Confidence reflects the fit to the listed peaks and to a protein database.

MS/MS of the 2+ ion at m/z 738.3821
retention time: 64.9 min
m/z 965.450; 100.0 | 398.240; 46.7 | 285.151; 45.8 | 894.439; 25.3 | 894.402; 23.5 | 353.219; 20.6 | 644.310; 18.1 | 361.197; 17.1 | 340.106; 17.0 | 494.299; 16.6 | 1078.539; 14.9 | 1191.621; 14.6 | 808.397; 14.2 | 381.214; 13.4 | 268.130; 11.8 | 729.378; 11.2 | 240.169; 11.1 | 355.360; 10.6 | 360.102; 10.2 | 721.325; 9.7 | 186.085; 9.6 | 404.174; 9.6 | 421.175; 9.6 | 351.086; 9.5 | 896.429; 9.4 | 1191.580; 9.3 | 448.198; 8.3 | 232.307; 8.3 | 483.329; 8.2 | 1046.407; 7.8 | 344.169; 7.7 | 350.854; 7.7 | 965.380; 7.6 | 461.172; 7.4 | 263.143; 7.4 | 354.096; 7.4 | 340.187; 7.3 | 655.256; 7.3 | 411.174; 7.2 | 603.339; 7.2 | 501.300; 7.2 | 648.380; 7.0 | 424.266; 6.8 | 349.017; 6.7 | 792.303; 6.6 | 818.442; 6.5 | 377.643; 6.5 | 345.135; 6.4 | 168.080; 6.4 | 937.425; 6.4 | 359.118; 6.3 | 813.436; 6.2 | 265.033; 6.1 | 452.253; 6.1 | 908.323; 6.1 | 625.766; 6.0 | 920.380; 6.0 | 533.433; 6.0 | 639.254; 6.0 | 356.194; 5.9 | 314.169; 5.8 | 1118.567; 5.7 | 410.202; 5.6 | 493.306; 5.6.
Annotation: 361.197 -> y_2, 644.310 -> y_5, 894.402 -> y_7, 965.450 -> y_8, 1078.539 -> y_9, 1191.621 -> y_10, 186.085 -> b_2, 285.151 -> b_3, 398.240 -> b_4, 344.169 -> y_2-NH3, 268.130 -> b_3-NH3, 381.214 -> b_4-NH3, 493.306 -> b_5-H2O, 494.299 -> b_5-NH3, 729.378 -> parent-H2O++
Peptide candidates: {"QGVILASYGPEWR": "99%"}
Mods: none | Formula: C68H102N18O19 | Monoisotopic mass: 1474.7569 Da | Intensity explained: 47% | Cleavages seen: 7 of 12 | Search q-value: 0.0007 | Specificity: one end was not made by the enzyme | Order not shown by the fragments: Q1-G2, S7-Y8, G9-E11, W12-R13

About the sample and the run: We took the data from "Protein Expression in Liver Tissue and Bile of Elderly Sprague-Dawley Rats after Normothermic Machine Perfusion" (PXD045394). In terms of species, the sample is from Rattus norvegicus. Sample conditions: strain: Sprague-Dawley; material: liver tissue. The peptides come from proteins digested with trypsin. Data were collected on impact II.